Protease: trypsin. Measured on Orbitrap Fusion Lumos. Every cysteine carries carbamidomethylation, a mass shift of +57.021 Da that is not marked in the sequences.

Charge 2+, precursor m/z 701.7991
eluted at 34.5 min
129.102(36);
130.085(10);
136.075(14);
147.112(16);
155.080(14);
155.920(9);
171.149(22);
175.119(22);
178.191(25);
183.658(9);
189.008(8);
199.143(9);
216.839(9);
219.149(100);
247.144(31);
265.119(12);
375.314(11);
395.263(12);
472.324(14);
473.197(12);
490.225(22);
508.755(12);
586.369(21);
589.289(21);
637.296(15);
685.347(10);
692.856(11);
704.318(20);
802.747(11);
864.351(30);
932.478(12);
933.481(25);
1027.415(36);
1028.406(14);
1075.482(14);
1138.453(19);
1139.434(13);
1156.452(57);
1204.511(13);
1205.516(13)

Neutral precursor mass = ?
First m/z − 1.00728, then × 2: 1401.584 Da.

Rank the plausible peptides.
FVEYCDVNNDK, probability 99%

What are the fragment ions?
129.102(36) y1-H2O;
130.085(10) y1-NH3;
136.075(14) Imm-Y;
147.112(16) y1;
155.080(14) unassigned;
155.920(9) unassigned;
171.149(22) unassigned;
175.119(22) unassigned;
178.191(25) unassigned;
183.658(9) unassigned;
189.008(8) unassigned;
199.143(9) unassigned;
216.839(9) unassigned;
219.149(100) a2;
247.144(31) b2;
265.119(12) unassigned;
375.314(11) unassigned;
395.263(12) unassigned;
472.324(14) unassigned;
473.197(12) y4-NH3;
490.225(22) y4;
508.755(12) unassigned;
586.369(21) unassigned;
589.289(21) y5;
637.296(15) unassigned;
685.347(10) unassigned;
692.856(11) unassigned;
704.318(20) y6;
802.747(11) unassigned;
864.351(30) y7;
932.478(12) unassigned;
933.481(25) unassigned;
1027.415(36) b8;
1028.406(14) unassigned;
1075.482(14) unassigned;
1138.453(19) y9-H2O;
1139.434(13) y9-NH3;
1156.452(57) y9;
1204.511(13) unassigned;
1205.516(13) unassigned